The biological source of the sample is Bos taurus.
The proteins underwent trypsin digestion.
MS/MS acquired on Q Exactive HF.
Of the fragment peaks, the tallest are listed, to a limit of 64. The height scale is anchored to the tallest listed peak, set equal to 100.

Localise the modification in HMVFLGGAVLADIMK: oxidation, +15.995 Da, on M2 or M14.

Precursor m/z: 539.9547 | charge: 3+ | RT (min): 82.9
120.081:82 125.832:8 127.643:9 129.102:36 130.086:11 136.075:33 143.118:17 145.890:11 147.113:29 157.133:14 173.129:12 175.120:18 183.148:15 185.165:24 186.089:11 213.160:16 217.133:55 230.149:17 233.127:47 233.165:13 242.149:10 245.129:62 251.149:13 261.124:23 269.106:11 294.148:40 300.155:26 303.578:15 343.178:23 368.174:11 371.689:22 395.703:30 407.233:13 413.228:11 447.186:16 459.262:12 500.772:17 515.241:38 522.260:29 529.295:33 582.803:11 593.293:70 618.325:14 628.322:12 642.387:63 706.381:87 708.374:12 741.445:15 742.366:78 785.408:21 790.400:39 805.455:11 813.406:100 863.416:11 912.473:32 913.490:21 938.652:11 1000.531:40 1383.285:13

It is M14, and not M2, that fits y(6) at 706.381, b(7) at 742.366 and b(8) at 813.406. Site = M14; peptide = HMVFLGGAVLADIM(+15.99)K.

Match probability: 0.99
Assignments:
* 147.11 = y(1)
* 294.15 = y(2)
* 407.23 = y(3)
* 522.26 = y(4)
* 593.29 = y(5)
* 706.38 = y(6)
* 805.46 = y(7)
* 269.11 = b(2)
* 368.17 = b(3)
* 515.24 = b(4)
* 628.32 = b(5)
* 343.18 = b(6)++
* 742.37 = b(7)
* 371.69 = b(7)++
* 813.41 = b(8)
* 912.47 = b(9)
* 129.10 = y(1)-H2O
* 130.09 = y(1)-NH3
* 230.15 = y(2)-CH4SO
* 529.30 = y(5)-CH4SO
* 741.45 = y(7)-CH4SO
* 785.41 = a(8)
* 185.17 = int(VL-CO)
* 186.09 = int(GGA)
* 213.16 = int(VL)
* 300.16 = int(LAD)
* 447.19 = int(ADIM(+15.99))
* 120.08 = Imm-F